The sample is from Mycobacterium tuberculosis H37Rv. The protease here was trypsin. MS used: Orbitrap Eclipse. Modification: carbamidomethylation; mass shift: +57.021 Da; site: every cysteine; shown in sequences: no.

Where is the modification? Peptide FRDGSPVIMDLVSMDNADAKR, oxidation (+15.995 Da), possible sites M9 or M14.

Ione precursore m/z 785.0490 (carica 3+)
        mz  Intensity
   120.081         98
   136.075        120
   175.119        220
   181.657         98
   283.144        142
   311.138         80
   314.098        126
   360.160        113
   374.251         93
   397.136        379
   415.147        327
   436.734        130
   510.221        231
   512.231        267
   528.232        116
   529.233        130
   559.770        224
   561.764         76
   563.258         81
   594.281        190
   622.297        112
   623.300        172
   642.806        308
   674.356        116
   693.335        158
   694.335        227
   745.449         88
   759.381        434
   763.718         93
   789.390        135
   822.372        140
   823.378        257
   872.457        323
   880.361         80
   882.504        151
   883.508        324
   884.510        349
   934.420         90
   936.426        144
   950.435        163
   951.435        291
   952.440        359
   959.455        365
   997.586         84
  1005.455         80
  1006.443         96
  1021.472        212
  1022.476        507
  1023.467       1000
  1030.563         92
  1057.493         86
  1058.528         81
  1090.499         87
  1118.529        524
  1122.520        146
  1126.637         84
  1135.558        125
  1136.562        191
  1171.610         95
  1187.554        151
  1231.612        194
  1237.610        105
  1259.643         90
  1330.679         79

Localized to M14: FRDGSPVIMDLVSM(+15.99)DNADAKR. Modification at M14 explains y9++ at 512.231, y9 at 1023.467 and b10 at 1118.529; modification at M9 does not.

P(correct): 99%
Peak identities:
120.081	immonium F
175.119	y1
360.160	internal IMD
374.251	y3
436.734	b8++
512.231	y9++
559.770	b10++
561.764	y10++
563.258	b5
674.356	y6
759.381	b7
763.718	p-CH4SO+++
789.390	y7
872.457	b8
936.426	y8
959.455	y18-NH3++
1005.455	y9-H2O
1023.467	y9
1058.528	y10-CH4SO
1118.529	b10
1122.520	y10
1171.610	y11-CH4SO
1231.612	b11
1330.679	b12